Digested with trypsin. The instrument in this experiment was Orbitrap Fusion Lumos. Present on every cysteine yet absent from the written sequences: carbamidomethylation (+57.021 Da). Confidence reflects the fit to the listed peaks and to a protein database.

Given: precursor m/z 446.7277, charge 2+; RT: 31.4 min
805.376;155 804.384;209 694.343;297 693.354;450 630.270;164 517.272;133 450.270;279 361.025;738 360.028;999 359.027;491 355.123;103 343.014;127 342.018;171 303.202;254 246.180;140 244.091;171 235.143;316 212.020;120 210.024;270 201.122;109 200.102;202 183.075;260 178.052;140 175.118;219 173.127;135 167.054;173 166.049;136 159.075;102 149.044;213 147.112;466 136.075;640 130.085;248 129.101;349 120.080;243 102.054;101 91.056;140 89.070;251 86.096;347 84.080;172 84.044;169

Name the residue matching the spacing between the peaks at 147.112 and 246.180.
They sit 99.068 apart, and that matches valine (V) (residue mass 99.068).

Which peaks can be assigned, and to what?
147.112	y1+ +K
246.180	y2+ +V
303.202	y3+ +G
450.270	y4+ +F
693.354	y6+ +DQ
200.102	b2+ +AQ
129.101	y1-H2O+
130.085	y1-NH3+
804.384	y7-NH3+
183.075	b2-NH3+
84.044	immonium Q-NH3
84.080	immonium K-NH3
120.080	immonium F

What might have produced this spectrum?
AQDQFGVK (0.99)